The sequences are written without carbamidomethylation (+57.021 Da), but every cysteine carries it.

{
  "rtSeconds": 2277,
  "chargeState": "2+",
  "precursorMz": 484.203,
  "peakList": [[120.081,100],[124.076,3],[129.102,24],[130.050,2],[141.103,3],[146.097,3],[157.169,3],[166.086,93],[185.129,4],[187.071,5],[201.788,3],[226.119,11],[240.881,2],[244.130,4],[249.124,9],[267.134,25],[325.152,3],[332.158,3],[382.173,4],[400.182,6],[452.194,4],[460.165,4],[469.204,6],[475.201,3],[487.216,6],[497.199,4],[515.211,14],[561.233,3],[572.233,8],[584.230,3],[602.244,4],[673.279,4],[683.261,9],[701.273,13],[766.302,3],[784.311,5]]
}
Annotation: immonium F = 120.08, y1 = 166.09, a2 = 187.07, int DK = 244.13, y2-H2O = 249.12, y2 = 267.13, b3-H2O = 325.15, b4-H2O = 382.17, b4 = 400.18, precursor-H2O++ = 475.20, a5 = 487.22, b5-H2O = 497.20, b5 = 515.21, b6 = 572.23, a7 = 673.28, b7-H2O = 683.26, b7 = 701.27, b8-H2O = 784.31
Top hit: (ac)-GDKGDGETF
Confidence: near certain
Close rivals: none close
Modified residues: acetylation on the N-terminus
Formula: C40H58N10O18
Calculated monoisotopic mass: 966.3931 Da
Share of listed intensity explained: 78%
Bonds covered: 5 of 8
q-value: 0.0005
Organism: Trichoplusia ni
Precursor neutral mass: 966.391 Da
Order not fixed by the main ion series: G1-G4

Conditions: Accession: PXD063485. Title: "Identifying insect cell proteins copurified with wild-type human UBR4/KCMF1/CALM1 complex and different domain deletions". Species: Trichoplusia ni. The sample: strain: High Five cells; material: purified recombinant human UBR4/KCMF1/CALM1 complex with copurified insect proteins; extract: HisTrap affinity and size-exclusion purification. The digest was prepared with Asp-N. Setup: Orbitrap Exploris 480, HCD.